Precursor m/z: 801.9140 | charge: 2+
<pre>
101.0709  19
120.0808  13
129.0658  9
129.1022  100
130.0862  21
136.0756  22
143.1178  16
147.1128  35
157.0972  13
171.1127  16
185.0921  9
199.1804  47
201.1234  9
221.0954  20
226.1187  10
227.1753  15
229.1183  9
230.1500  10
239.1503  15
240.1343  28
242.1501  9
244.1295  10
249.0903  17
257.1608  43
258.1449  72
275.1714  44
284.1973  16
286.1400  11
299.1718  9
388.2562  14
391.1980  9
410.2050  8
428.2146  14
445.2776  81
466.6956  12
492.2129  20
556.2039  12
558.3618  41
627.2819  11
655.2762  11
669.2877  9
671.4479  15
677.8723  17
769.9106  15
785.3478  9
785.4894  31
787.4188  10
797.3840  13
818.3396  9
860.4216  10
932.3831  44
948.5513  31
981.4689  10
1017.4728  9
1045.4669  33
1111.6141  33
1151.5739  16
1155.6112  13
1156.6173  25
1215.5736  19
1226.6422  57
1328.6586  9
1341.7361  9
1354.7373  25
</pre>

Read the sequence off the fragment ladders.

The precursor m/z of 801.9140 at charge 2+ translates to a neutral mass of 1601.813 Da.

Starting from water plus a proton (19.018), the y series reads from the C-terminus:
y1 147.1128: +128.0950 = K
y2 275.1714: +128.0586 = Q
y3 388.2562: +113.0848 = L/I
y4 445.2776: +57.0214 = G
y5 558.3618: +113.0842 = L/I
y6 671.4479: +113.0861 = L/I
y7 785.4894: +114.0415 = N
y8 948.5513: +163.0619 = Y
y9 1111.6141: +163.0628 = Y
y10 1226.6422: +115.0281 = D
y11 1354.7373: +128.0951 = K
MH+ exceeds the last y ion by 248.08, corresponding to perhaps M(+15.99) + T (order unknown)

b series, read from the N-terminus, beginning at a proton (1.007):
b2 249.0903: +248.0830 = perhaps M(+15.99) + T (order unknown)
b4 492.2129: +243.1226 = perhaps D + K, or R + S (order unknown)
b5 655.2762: +163.0633 = Y
b6 818.3396: +163.0634 = Y
b7 932.3831: +114.0435 = N
b8 1045.4669: +113.0838 = L/I
b10 1215.5736: +170.1067 = perhaps A + V, or G + L/I (order unknown)
b11 1328.6586: +113.0850 = L/I
Last b ion to whole peptide (MH+, less water): 256.15 = perhaps K + Q (order unknown)

Partial sequence: [248.0830]KDYYNLLGLQK. I and L are not distinguished.

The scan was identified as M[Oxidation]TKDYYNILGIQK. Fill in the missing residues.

Gap 248.0830 -> M[Oxidation]T (248.083)
Whole peptide: calculated 1601.812 Da, measured 1601.813.

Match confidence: 99%
Annotated peaks:
y1: 147.11
y2: 275.17
y3: 388.26
y4: 445.28
y5: 558.36
y6: 671.45
y7: 785.49
y8: 948.55
y9: 1111.61
y10: 1226.64
y11: 1354.74
y11 2+: 677.87
b2: 249.09
b4: 492.21
b5: 655.28
b6: 818.34
b7: 932.38
b7 2+: 466.70
b8: 1045.47
b10: 1215.57
b11: 1328.66
y1-H2O: 129.10
y1-NH3: 130.09
y2-H2O: 257.16
y2-NH3: 258.14
b2-CH4SO: 185.09
b4-CH4SO: 428.21
b8-CH4SO: 981.47
b10-CH4SO: 1151.57
a2: 221.10
a5: 627.28
a8: 1017.47
p-CH4SO 2+: 769.91
internal LG-CO: 143.12
internal LG: 171.11
internal IL-CO: 199.18
internal IL: 227.18
internal TK: 230.15
internal IQ: 242.15
internal KD: 244.13
internal ILG: 284.20
internal GIQ: 299.17
internal YNI: 391.20
internal DYYN: 556.20
Imm-Q: 101.07
Imm-Y: 136.08